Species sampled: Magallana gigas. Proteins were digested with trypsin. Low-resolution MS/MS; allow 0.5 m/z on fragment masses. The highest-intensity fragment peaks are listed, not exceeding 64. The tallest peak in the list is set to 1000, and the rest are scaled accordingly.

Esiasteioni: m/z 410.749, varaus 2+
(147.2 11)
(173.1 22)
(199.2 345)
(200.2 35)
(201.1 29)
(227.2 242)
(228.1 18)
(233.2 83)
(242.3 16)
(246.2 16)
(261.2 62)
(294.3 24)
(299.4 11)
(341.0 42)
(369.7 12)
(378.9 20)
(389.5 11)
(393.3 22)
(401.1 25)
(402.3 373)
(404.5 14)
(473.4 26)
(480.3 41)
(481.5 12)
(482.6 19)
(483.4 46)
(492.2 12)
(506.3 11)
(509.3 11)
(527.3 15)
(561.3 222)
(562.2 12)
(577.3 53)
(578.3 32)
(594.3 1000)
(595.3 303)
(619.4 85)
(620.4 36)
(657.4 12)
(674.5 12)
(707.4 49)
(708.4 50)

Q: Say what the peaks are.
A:
ion	m/z
y1 +K	147.2
y2 +F	294.3
y3 +V	393.3
y4 +S	480.3
y5 +N	594.3
y6 +I	707.4
b2 +LI	227.2
y5-NH3	577.3
a2	199.2
y5 isotope	595.3

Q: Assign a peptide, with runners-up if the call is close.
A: LINSVFK [confident, 99%]

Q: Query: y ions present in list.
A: y1, y2, y3, y4, y5 and y6.

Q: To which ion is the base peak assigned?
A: What appears at m/z 594.3 is y5, namely the last 5 residues (NSVFK), charge 1+.